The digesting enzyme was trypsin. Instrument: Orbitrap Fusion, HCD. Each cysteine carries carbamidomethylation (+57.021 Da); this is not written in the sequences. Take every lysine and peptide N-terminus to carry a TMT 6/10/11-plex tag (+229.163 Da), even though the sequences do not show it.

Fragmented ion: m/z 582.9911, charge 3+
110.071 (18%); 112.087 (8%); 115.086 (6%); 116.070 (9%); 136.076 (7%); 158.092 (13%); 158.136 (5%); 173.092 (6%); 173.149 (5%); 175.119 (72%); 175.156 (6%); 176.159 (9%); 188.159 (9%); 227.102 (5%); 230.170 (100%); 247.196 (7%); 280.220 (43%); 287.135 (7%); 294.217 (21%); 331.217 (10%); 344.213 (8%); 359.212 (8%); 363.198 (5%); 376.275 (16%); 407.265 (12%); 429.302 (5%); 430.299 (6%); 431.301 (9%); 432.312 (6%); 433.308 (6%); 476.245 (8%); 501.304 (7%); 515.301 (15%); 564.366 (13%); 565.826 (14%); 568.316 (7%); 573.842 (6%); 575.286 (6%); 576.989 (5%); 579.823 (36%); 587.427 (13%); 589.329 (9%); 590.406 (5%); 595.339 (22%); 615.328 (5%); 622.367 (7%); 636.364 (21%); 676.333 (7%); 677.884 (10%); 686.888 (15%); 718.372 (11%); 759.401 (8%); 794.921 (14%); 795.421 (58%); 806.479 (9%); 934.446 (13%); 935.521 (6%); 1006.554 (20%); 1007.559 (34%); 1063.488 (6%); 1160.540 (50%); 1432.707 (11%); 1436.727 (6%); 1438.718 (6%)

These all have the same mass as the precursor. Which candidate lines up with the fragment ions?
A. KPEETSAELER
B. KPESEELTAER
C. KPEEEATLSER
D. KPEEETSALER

Option B. Matches (b and y ions) = 8 for A, 14 for B, 8 for C and 7 for D.

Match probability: 99%
Annotation: R-NH3 immonium = 112.09 | y1-NH3+ = 158.09 | y1+ = 175.12 | tag ion = 230.17 | y2-NH3+ = 287.14 | b1++ = 294.22 | b3++ = 407.27 | y4+ = 476.25 | b5++ = 515.30 | precursor-H2O+++ = 576.99 | b6++ = 579.82 | b1+ = 587.43 | y5+ = 589.33 | b7++ = 636.36 | b8-H2O++ = 677.88 | b8++ = 686.89 | y6+ = 718.37 | y8+ = 934.45 | y9+ = 1063.49 | y10+ = 1160.54